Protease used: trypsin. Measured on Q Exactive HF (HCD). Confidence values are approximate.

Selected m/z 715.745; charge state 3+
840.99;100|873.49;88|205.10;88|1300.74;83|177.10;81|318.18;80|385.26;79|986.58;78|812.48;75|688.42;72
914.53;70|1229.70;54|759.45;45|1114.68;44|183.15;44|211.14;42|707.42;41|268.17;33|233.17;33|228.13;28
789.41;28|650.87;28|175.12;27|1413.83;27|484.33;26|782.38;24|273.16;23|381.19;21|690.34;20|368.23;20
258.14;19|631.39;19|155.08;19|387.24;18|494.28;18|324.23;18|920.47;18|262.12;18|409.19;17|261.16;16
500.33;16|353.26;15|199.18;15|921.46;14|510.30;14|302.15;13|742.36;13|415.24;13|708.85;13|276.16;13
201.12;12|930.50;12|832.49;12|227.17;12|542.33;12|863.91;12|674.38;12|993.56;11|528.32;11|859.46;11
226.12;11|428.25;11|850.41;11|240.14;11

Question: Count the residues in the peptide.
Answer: A total of 20 residues.

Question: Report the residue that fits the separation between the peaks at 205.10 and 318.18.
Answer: Observed 113.08, residue mass 113.08, matched to leucine or isoleucine (L/I).

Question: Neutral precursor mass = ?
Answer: 2144.213 Da, which is the difference m/z − 1.00728 multiplied by 3.

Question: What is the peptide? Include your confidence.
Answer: GFIFGPLLADKLNAGFVPIR
Chance of being right: 0.99
Next best: nothing close

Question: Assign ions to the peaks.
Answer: 155.08 = int(GP), 175.12 = y1, 177.10 = a2, 183.15 = int(PL-CO), 199.18 = int(LL-CO), 205.10 = b2, 211.14 = int(PL), 227.17 = int(LL), 228.13 = int(LN), 233.17 = int(FI-CO), 261.16 = int(FI), 268.17 = int(GPL), 302.15 = int(FGP), 318.18 = b3, 324.23 = int(PLL), 368.23 = y3-NH3, 385.26 = y3, 428.25 = int(LADK), 484.33 = y4, 510.30 = int(PLLAD), 631.39 = y5, 650.87 = y12(2+), 688.42 = y6, 707.42 = y13(2+), 759.45 = y7, 812.48 = y15(2+), 832.49 = y16-NH3(2+), 840.99 = y16(2+), 873.49 = y8, 914.53 = y17(2+), 986.58 = y9, 1114.68 = y10, 1229.70 = y11, 1300.74 = y12, 1413.83 = y13

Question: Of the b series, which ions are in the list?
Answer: b2 and b3.

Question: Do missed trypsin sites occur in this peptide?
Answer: It contains 1, located after K11.

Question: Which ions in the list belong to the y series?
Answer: y1, y3, y4, y5, y6, y7, y8, y9, y10, y11, y12, y13, y15, y16 and y17.